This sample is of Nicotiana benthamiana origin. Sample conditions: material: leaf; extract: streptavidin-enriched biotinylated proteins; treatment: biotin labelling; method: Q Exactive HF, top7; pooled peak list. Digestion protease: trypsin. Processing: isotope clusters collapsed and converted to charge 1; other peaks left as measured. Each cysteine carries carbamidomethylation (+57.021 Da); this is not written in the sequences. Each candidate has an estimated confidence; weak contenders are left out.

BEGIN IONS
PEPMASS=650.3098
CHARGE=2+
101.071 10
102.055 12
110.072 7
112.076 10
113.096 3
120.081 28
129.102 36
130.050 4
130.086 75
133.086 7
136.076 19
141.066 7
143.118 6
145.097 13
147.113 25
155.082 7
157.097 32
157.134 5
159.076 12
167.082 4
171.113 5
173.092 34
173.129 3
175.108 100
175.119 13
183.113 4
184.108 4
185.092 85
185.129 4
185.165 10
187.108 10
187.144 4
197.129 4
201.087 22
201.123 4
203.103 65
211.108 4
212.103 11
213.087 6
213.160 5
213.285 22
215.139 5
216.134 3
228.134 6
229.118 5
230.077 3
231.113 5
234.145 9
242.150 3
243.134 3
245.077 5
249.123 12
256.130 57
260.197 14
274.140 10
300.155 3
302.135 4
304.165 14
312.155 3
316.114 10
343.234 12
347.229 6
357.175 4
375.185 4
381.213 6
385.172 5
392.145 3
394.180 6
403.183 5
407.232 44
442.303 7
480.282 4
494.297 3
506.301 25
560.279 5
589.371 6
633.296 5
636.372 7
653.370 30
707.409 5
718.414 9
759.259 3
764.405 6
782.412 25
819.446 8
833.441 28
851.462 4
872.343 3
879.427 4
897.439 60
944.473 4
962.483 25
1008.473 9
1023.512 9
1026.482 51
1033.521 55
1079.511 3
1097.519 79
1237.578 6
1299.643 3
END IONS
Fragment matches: 147.113 = y(1), 260.197 = y(2), 407.232 = y(3), 506.301 = y(4), 653.370 = y(5), 782.412 = y(6), 897.439 = y(7), 1026.482 = y(8), 1097.519 = y(9), 203.103 = b(2), 274.140 = b(3), 403.183 = b(4), 129.102 = y(1)-H2O, 130.086 = y(1)-NH3, 343.234 = y(3)-CH4SO, 442.303 = y(4)-CH4SO, 589.371 = y(5)-CH4SO, 718.414 = y(6)-CH4SO, 764.405 = y(6)-H2O, 833.441 = y(7)-CH4SO, 879.427 = y(7)-H2O, 962.483 = y(8)-CH4SO, 1008.473 = y(8)-H2O, 1033.521 = y(9)-CH4SO, 1079.511 = y(9)-H2O, 185.092 = b(2)-H2O, 256.130 = b(3)-H2O, 385.172 = b(4)-H2O, 175.108 = a(2), 375.185 = a(4), 145.097 = int TA-CO, 155.082 = int TA-H2O, 173.092 = int TA, 201.087 = int AE, 245.077 = int EN(+0.98), 302.135 = int TAE, 316.114 = int AEN(+0.98), 392.145 = int N(+0.98)EF, 394.180 = int FVM(+15.99), 102.055 = Imm-E, 120.081 = Imm-F
Assignment: TTAEN(+0.98)EFVM(+15.99)LK
Probability: 99%
Other contenders: none in contention
Modified residues: deamidation on N5 and oxidation on M9
Theoretical neutral mass: 1298.6064 Da
Matched intensity: 73%
Protein: Keratin, type II cytoskeletal 5 (KRT5, P13647)
Position in protein: 266-276